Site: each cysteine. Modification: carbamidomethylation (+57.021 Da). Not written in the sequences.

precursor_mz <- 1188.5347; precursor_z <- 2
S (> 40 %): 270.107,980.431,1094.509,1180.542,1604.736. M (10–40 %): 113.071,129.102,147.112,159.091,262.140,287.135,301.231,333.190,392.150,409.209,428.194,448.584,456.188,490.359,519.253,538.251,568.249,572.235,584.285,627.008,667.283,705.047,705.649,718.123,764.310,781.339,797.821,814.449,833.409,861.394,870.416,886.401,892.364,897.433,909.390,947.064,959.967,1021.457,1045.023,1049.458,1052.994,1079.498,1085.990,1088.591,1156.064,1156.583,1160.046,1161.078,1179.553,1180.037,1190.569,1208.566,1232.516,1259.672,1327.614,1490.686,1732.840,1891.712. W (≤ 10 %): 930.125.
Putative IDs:
1. GMPGDWKNYFTVAQNEEFDK [99%]
Modifications: none | Precursor mass error: +0.8 ppm | Matched intensity: 63% | Stretches of unproven order: P3-D5
Ion assignments: 129.102 is y(1)-H2O, 147.112 is y(1), 159.091 is immonium W, 262.140 is y(2), 270.107 is int. PGD, 409.209 is y(3), 456.188 is int. PGDW, 538.251 is y(4), 584.285 is int. PGDWK, 667.283 is y(5), 764.310 is y(6)-NH3, 781.339 is y(6), 886.401 is b(8), 892.364 is y(7)-NH3, 909.390 is y(7), 959.967 is y(15)^2, 980.431 is y(8), 1021.457 is a(9), 1049.458 is b(9), 1079.498 is y(9), 1085.990 is y(18)-NH3^2, 1094.509 is y(18)^2, 1160.046 is y(19)^2, 1180.037 is precursor-NH3^2, 1180.542 is y(10), 1327.614 is y(11), 1490.686 is y(12), 1604.736 is y(13), 1732.840 is y(14)

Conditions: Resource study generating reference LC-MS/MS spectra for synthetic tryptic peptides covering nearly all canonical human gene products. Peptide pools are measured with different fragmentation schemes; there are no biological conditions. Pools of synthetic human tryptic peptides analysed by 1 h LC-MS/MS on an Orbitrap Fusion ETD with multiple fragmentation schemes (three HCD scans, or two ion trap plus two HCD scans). Precursors were fragmented using HCD. Material: synthetic peptides.